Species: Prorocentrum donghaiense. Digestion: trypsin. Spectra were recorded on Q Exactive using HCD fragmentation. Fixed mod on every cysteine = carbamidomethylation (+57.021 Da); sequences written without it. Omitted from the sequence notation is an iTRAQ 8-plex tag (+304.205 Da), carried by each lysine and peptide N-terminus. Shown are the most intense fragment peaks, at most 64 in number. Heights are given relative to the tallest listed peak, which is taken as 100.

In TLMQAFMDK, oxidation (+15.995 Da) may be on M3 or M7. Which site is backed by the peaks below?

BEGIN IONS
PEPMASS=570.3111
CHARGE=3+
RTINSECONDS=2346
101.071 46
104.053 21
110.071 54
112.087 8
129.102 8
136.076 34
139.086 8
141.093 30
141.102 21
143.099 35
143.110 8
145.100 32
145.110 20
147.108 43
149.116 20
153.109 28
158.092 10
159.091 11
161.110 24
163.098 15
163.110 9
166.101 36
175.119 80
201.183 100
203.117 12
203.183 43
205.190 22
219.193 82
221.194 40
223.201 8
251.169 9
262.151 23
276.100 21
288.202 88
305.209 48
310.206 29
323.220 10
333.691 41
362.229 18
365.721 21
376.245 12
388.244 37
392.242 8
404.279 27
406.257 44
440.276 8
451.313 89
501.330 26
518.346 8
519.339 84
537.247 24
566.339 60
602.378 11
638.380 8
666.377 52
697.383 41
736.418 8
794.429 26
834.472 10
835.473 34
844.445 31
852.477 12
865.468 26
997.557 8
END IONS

The modification must be on M3, not on M7, to fit b3 at 666.377, y3 at 697.383 and y4 at 844.445. site: M3 | peptide: TLM(+15.99)QAFMDK.

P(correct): 99%
Fragment ions:
  451.313 y1
  566.339 y2
  697.383 y3
  844.445 y4
  406.257 b1
  519.339 b2
  666.377 b3
  794.429 b4
  865.468 b5
  501.330 b2-H2O
  602.378 b3-CH4SO
  638.380 a3
  101.071 imm. Q
  104.053 imm. M
  305.209 whole tag